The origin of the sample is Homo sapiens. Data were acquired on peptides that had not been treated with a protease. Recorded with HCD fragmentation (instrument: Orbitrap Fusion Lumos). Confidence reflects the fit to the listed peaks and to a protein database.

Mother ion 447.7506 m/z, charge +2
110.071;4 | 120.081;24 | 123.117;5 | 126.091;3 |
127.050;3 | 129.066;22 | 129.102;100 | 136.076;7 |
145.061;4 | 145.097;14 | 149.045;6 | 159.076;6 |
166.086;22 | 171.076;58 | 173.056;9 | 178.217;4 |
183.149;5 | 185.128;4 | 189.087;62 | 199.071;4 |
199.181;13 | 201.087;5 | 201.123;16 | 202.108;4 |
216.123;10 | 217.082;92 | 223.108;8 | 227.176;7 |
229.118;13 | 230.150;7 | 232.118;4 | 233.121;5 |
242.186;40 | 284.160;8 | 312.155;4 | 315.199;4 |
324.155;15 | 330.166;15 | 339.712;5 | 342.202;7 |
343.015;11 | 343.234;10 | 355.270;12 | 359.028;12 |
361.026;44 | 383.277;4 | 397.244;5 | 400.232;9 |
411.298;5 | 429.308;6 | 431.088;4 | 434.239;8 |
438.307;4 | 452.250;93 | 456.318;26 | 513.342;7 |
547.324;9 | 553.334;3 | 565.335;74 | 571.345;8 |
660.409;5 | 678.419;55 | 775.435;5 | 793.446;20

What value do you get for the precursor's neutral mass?
Taking the proton mass 1.00728 off the m/z and then multiplying by 2 gives 893.487 Da.

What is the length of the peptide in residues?
Residue count: 8.

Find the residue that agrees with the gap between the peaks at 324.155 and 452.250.
The two peaks differ by 128.095; this matches lysine (K), residue mass 128.095.

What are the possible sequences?
TDLLKTGF
Assignment confidence: 99%

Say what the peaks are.
m/z 166.086: y1
m/z 223.108: y2
m/z 324.155: y3
m/z 452.250: y4
m/z 565.335: y5
m/z 678.419: y6
m/z 339.712: y6++
m/z 793.446: y7
m/z 217.082: b2
m/z 330.166: b3
m/z 571.345: b5
m/z 434.239: y4-H2O
m/z 547.324: y5-H2O
m/z 660.409: y6-H2O
m/z 775.435: y7-H2O
m/z 199.071: b2-H2O
m/z 312.155: b3-H2O
m/z 553.334: b5-H2O
m/z 189.087: a2
m/z 159.076: TG internal
m/z 199.181: LL-CO internal
m/z 201.123: DL-CO internal
m/z 227.176: LL internal
m/z 229.118: DL internal
m/z 230.150: KT internal
m/z 242.186: LK internal
m/z 342.202: DLL internal
m/z 343.234: LKT internal
m/z 355.270: LLK internal
m/z 456.318: LLKT internal
m/z 120.081: immonium F